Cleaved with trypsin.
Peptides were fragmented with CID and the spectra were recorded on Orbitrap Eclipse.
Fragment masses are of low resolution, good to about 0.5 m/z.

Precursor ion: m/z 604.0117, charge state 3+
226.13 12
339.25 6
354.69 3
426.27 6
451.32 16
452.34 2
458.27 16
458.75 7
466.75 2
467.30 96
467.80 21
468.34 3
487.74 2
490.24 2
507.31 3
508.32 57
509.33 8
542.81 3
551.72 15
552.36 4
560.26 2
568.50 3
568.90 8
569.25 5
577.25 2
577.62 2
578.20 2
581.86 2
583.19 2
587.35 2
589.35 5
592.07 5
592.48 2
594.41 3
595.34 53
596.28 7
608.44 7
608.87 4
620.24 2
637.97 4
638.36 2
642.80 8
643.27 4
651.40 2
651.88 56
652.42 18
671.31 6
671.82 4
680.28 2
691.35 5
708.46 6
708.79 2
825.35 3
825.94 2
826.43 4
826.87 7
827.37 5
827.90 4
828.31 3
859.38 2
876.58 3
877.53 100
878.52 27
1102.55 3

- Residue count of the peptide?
  The peptide has 12 residues.

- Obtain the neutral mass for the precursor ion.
  Neutral mass: 1809.013 Da; formula: (m/z − 1.00728) × 3.

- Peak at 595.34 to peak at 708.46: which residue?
  The step is 113.12; leucine or isoleucine (L/I) has residue mass 113.08 and matches it.

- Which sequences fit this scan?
  [TMTpro]-SLDAGEPQLSGK[TMTpro]
Estimated probability: 99%

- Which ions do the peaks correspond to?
  877.53  b6
467.30  y6++
508.32  y2
651.88  b10++
595.34  y3
878.52  b6 iso1
458.27  y6-H2O++
451.32  y1
226.13  y1++
509.33  y2 iso1
596.28  y3 iso1
608.44  b9++
708.46  y4
691.35  b4
1102.55  b8
542.81  b8-H2O++
354.69  y4++
452.34  y1 iso1
560.26  y8++